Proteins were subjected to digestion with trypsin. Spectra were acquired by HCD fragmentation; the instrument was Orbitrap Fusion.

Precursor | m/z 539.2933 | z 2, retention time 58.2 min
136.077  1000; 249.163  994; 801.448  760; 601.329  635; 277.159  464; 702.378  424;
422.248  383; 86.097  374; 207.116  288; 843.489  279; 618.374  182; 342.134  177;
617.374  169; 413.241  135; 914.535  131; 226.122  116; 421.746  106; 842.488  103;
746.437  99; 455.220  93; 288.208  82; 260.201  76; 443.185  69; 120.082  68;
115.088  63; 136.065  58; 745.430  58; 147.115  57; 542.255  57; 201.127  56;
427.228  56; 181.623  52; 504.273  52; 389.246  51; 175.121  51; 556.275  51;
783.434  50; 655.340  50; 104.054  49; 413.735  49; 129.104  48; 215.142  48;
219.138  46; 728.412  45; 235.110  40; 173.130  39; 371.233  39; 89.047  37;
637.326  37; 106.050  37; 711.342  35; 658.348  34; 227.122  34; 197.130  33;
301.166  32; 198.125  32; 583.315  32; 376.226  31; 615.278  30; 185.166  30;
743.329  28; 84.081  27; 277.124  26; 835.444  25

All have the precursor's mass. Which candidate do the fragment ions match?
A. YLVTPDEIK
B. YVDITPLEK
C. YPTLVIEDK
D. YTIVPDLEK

Answer: A

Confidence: 99%
Fragment ions: 84.081 is imm. K-NH3, 86.097 is imm. L/I, 129.104 is y1-H2O, 136.077 is imm. Y, 147.115 is y1, 173.130 is internal VT-CO, 201.127 is internal VT, 249.163 is a2, 260.201 is y2, 277.159 is b2, 301.166 is y5++, 342.134 is internal PDE, 371.233 is y3-H2O, 376.226 is b3, 389.246 is y3, 443.185 is internal TPDE, 455.220 is internal PDEI, 504.273 is y4, 583.315 is y5-H2O, 601.329 is y5, 702.378 is y6, 783.434 is y7-H2O, 801.448 is y7, 914.535 is y8